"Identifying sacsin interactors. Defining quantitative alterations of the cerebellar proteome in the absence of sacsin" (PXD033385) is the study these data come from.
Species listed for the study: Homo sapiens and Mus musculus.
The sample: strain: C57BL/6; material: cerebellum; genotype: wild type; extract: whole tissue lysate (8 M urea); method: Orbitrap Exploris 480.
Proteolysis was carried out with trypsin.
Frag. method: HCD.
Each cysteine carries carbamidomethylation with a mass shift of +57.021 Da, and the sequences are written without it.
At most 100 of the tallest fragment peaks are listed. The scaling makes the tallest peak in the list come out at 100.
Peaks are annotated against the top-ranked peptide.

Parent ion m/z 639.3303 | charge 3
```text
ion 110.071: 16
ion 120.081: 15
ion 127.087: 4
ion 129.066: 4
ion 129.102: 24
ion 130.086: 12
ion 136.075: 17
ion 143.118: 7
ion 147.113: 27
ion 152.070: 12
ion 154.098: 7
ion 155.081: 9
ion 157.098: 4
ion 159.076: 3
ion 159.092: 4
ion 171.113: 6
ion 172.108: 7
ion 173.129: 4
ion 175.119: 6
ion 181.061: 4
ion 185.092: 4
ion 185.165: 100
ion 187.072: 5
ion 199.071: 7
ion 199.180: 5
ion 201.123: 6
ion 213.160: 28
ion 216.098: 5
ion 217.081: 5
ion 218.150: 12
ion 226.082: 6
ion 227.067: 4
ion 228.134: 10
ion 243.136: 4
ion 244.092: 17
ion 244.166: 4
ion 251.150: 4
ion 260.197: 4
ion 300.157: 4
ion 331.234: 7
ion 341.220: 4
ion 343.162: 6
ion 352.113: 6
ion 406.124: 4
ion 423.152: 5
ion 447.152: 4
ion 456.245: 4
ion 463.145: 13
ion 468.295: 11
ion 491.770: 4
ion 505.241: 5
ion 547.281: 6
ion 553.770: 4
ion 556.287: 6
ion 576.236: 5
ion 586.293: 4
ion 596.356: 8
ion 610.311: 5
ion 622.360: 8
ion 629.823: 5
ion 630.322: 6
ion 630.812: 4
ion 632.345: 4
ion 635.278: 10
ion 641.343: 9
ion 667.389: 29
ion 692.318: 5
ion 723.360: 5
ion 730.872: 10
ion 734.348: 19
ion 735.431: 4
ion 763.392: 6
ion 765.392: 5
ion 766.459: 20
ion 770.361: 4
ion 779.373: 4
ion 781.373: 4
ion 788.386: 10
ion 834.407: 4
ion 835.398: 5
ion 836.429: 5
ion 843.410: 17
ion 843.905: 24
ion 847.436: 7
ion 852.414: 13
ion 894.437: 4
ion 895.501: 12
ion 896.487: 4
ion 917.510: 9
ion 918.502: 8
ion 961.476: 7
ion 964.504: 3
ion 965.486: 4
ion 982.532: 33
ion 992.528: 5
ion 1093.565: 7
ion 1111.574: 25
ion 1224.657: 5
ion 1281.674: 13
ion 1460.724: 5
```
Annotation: no assignments
Rank 1: none found
Neutral mass: 1914.969 Da